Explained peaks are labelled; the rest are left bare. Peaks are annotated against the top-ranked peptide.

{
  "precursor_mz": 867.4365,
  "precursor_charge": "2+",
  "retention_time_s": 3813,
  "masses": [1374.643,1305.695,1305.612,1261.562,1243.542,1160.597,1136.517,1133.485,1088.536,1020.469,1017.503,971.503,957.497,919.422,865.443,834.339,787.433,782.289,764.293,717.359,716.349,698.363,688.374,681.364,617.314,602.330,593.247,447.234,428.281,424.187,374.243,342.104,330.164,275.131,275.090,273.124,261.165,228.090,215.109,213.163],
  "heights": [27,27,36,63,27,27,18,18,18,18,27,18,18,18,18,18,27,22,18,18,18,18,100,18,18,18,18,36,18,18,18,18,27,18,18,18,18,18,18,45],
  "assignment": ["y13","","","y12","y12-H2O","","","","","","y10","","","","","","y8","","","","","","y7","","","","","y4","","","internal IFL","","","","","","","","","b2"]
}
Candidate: VIFLEDDDVAAVTNGR
Assignment confidence: probable
Modified residues: none | Elemental formula: C75H120N20O27 | Calculated mass: 1732.8632 Da | Precursor error: -2.7 ppm | Cleavages seen: 7 of 15 | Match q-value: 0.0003

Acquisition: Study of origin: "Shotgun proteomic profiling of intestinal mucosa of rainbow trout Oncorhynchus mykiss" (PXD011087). Material from Oncorhynchus mykiss was analysed. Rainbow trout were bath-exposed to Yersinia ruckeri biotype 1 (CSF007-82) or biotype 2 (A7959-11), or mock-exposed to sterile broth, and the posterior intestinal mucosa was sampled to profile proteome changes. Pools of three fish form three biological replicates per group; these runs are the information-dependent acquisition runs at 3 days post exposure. Recorded for this sample: material: posterior intestinal mucosa; treatment: mock exposure (sterile tryptic soya broth); time: 3 days post exposure; extract: FASP tryptic digest. Digest: trypsin. Acquisition instrument: TripleTOF 5600.